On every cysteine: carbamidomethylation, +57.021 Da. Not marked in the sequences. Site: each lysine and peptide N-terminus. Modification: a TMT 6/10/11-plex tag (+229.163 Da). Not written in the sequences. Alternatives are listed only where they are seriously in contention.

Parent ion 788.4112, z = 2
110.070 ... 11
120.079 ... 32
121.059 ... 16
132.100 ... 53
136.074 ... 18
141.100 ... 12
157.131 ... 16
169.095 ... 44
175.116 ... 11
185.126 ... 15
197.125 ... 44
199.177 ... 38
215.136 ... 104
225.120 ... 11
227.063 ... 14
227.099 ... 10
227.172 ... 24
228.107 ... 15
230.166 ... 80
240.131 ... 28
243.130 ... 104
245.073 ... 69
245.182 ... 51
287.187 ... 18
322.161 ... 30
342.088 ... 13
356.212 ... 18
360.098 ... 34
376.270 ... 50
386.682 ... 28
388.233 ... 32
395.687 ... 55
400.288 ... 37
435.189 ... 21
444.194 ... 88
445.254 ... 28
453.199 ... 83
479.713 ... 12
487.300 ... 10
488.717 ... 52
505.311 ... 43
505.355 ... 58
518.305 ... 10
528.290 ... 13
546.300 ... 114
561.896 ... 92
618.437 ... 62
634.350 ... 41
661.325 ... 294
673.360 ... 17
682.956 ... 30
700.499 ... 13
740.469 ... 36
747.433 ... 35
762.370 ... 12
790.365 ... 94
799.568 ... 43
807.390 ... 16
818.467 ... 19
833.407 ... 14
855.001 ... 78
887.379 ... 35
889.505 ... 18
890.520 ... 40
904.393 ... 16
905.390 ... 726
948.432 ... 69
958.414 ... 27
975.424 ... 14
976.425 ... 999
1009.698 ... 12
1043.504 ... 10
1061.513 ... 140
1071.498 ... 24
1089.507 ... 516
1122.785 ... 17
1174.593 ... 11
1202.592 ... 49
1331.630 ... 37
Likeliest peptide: GTGTDEDALIEIL
Posterior probability: 99%
Lower-ranked matches: nothing close
Chemical formula: C65[13C]4H115N14[15N]O26
Bonds covered: 12 of 12
Species: Mus musculus
Observed mass: 1574.808 Da
What each peak is:
| m/z | ion |
|---|---|
| 132.100 | y1+ |
| 157.131 | internal-AL-CO |
| 185.126 | internal-AL |
| 215.136 | internal-IE-CO |
| 225.120 | internal-IE-H2O |
| 227.063 | internal-DE-H2O |
| 227.172 | y2-H2O+ |
| 230.166 | cleaved tag |
| 243.130 | internal-IE |
| 245.073 | internal-DE |
| 245.182 | y2+ |
| 287.187 | b1+ |
| 342.088 | internal-DED-H2O |
| 356.212 | y3-H2O+ |
| 360.098 | internal-DED |
| 388.233 | b2+ |
| 445.254 | b3+ |
| 487.300 | y4+ |
| 518.305 | a4+ |
| 528.290 | b4-H2O+ |
| 546.300 | b4+ |
| 661.325 | b5+ |
| 762.370 | a6+ |
| 790.365 | b6+ |
| 887.379 | b7-H2O+ |
| 905.390 | b7+ |
| 948.432 | a8+ |
| 958.414 | b8-H2O+ |
| 976.425 | b8+ |
| 1061.513 | a9+ |
| 1071.498 | b9-H2O+ |
| 1089.507 | b9+ |
| 1174.593 | a10+ |
| 1202.592 | b10+ |
| 1331.630 | b11+ |

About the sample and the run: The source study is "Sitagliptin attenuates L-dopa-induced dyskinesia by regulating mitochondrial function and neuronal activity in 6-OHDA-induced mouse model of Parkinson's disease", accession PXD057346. Sample organism: Mus musculus. The enzyme used for digestion was trypsin. Instrument: Orbitrap Exploris 240; fragmentation: HCD.